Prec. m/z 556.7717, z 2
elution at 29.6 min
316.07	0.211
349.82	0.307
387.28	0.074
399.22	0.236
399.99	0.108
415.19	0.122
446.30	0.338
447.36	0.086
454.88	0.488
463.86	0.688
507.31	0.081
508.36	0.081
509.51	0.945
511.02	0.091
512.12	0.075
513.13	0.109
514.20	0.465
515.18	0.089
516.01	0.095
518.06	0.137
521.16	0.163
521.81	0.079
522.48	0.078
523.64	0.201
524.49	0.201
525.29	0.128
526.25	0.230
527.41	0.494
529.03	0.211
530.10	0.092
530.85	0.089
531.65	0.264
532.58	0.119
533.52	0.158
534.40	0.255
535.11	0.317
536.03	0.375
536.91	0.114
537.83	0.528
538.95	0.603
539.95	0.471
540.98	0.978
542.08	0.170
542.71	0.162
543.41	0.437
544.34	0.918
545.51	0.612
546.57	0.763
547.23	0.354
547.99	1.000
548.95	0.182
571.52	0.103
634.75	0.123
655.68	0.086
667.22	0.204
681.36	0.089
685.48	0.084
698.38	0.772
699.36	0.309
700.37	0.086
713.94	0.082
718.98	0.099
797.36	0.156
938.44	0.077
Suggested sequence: ADEVHDSLAR
Assignment confidence: secure, 99%
Formula: C45H73N15O18 | Precursor mass error: +2.7 ppm | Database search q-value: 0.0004 | Observed mass: 1111.529 Da
Fragment annotation:
y4	446.30
y6	698.38
y6 2+	349.82
y7	797.36
y7 2+	399.22
y8 2+	463.86
b3	316.07
b4	415.19
b6	667.22
b9	938.44
y6-NH3	681.36
a4	387.28
p-H2O 2+	547.99
y4 M+1	447.36
y6 M+1	699.36

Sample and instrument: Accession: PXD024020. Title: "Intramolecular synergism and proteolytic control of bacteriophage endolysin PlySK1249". Species in the dataset: Streptococcus agalactiae FSL S3-026 and Streptococcus dysgalactiae subsp. equisimilis SK1249. The protease here was trypsin. Expect fragment mass errors of up to 0.5 m/z.